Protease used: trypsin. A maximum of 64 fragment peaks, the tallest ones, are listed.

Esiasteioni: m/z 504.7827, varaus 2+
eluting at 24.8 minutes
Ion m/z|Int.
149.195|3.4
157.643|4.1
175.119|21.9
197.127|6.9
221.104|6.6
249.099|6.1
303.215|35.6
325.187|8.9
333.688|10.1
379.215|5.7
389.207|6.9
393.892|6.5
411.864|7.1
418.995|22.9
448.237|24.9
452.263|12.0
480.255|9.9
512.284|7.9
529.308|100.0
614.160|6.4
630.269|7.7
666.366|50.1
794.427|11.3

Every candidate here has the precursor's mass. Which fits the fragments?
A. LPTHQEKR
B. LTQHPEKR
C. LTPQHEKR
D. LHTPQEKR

The answer is LTQHPEKR, option B. Matched fragment ions of the b and y series: 3 for A, 8 for B, 4 for C and 3 for D.

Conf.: very high, 99%
Explained peaks:
y4 529.308
y5 666.366
y2 303.215
y7++ 448.237
y1 175.119
a4 452.263
y6 794.427
y5++ 333.688
b4 480.255
b3-H2O 325.187
y4-NH3 512.284
b2-H2O 197.127
y6-NH3++ 389.207